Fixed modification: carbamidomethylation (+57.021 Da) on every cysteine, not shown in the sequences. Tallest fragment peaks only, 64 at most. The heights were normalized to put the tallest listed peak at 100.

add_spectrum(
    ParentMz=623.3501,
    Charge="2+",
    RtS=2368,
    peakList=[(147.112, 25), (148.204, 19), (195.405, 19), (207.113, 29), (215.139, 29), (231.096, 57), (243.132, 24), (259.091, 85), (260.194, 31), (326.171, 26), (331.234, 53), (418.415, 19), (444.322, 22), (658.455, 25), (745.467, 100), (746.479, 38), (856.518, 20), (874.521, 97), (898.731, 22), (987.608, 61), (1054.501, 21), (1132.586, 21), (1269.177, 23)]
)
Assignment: EEIESTLLALK
Probability correct: 0.99
Modifications: none; Elemental formula: C55H96N12O20; Explained intensity: 73%; Bonds covered: 8 of 10; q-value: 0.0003; Neutral mass: 1244.686 Da
Peak assignments: {"y7": 745.467, "y8": 874.521, "b2": 259.091, "y9": 987.608, "a2": 231.096, "y3": 331.234, "y2": 260.194, "internal-TL": 215.139, "y1": 147.112, "y6": 658.455, "internal-EI": 243.132, "y4": 444.322, "y8-H2O": 856.518}

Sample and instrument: The peptides come from proteins digested with trypsin. Which instrument and fragmentation? Orbitrap Exploris 480 and HCD.